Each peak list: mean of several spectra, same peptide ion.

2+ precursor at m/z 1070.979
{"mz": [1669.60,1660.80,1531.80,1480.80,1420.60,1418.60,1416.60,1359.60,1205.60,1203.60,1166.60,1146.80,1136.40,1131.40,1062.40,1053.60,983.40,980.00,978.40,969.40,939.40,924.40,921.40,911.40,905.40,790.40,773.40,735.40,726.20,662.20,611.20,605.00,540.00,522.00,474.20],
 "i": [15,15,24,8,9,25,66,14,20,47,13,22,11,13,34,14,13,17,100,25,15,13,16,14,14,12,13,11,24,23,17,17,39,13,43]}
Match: GEPGAAGANGGVGPAGMQGM[Oxidation]PGER (prob. 0.90)
PTMs: oxidation on M20
Molecular formula: C85H137N29O32S2
Matched intensity: 46%
Order taken from the database: G1-G7, G11-V12, G13-A15, M20-R24
Ion assignments: [(605.00, "y5"), (662.20, "y6"), (790.40, "y7"), (921.40, "y8"), (978.40, "y9"), (1203.60, "y12"), (1359.60, "y14"), (1416.60, "y15"), (540.00, "b7"), (611.20, "b8"), (773.40, "y7-NH3")]

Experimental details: Sample from Danio rerio. How were the ions fragmented? By CID. Fragment masses are of low resolution, good to about 0.5 m/z.